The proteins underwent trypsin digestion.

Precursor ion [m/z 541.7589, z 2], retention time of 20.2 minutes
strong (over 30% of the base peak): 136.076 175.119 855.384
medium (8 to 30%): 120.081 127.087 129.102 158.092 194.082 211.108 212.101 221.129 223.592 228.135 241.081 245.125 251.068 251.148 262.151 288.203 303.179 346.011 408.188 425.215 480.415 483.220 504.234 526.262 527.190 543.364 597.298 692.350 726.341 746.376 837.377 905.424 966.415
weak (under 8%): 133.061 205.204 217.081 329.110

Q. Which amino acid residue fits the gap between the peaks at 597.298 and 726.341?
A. A residue mass of 129.043, that of glutamate (E), matches the observed gap of 129.043.

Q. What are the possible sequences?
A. VQEEATYSR, 0.99

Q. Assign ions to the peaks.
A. Imm-Y = 136.08, y1-NH3 = 158.09, y1 = 175.12, b2-NH3 = 211.11, b2 = 228.14, y2-NH3 = 245.13, y2 = 262.15, y3-NH3 = 408.19, y3 = 425.22, y8-H2O 2+ = 483.22, y4 = 526.26, y5 = 597.30, y6 = 726.34, y7-H2O = 837.38, y7 = 855.38, y8-NH3 = 966.42

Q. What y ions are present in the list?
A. y1, y2, y3, y4, y5, y6 and y7.